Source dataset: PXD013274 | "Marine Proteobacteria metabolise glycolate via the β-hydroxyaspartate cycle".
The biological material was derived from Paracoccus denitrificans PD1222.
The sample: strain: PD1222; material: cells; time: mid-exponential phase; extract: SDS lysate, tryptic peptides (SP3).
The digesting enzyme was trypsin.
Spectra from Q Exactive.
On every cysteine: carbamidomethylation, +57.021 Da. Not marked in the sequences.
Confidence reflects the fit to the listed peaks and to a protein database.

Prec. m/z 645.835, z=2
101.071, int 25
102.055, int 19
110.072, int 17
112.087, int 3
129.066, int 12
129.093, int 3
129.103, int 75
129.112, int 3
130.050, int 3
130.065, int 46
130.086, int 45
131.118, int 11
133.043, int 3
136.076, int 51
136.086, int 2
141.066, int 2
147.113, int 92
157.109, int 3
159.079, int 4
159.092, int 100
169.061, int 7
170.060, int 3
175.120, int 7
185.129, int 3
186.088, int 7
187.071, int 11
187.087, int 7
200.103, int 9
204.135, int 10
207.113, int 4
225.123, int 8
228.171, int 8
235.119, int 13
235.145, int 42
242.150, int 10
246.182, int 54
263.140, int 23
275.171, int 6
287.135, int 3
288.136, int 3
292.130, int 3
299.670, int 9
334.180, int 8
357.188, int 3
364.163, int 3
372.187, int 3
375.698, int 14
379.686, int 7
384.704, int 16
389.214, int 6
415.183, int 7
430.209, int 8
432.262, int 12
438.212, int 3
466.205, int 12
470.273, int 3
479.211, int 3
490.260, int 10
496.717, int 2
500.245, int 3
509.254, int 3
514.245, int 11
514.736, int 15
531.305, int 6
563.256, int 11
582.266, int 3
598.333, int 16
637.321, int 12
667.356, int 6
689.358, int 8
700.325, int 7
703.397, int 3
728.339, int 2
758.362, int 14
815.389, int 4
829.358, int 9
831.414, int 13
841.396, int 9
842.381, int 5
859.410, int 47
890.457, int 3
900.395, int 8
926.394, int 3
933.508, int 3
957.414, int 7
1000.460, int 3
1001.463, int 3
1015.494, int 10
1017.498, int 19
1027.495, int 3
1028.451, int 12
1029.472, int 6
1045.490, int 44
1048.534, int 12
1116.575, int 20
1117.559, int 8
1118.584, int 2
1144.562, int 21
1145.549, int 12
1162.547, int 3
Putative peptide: RAELQCTWVK (near certain, 99%)
Modified residues: only the fixed ones; Monoisotopic mass: 1289.6550 Da; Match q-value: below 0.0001; Protein's organism: Paracoccus denitrificans; Observed mass: 1289.655 Da; Order not shown by the fragments: R1-E3
Peak annotations:
| m/z | ion |
|---|---|
| 159.092 | immonium W |
| 147.113 | y1+ |
| 129.103 | y1-H2O+ |
| 246.182 | y2+ |
| 859.410 | b7+ |
| 130.086 | y1-NH3+ |
| 1045.490 | b8+ |
| 101.071 | immonium Q |
| 1144.562 | b9+ |
| 102.055 | immonium E |
| 1017.498 | a8+ |
| 598.333 | b5+ |
| 514.736 | b8-NH3++ |
| 758.362 | b6+ |
| 831.414 | a7+ |
| 637.321 | precursor-NH3++ |
| 432.262 | y3+ |
| 514.245 | b8-H2O++ |
| 242.150 | internal LQ |
| 299.670 | b5++ |
| 841.396 | b7-H2O+ |
| 430.209 | b7++ |
| 228.171 | y2-H2O+ |
| 379.686 | b6++ |
| 842.381 | b7-NH3+ |
| 288.136 | internal TW |
| 112.087 | immonium R-NH3 |
| 357.188 | b3+ |
| 470.273 | b4+ |
| 129.112 | a1+ |
| 133.043 | immonium C(cam) |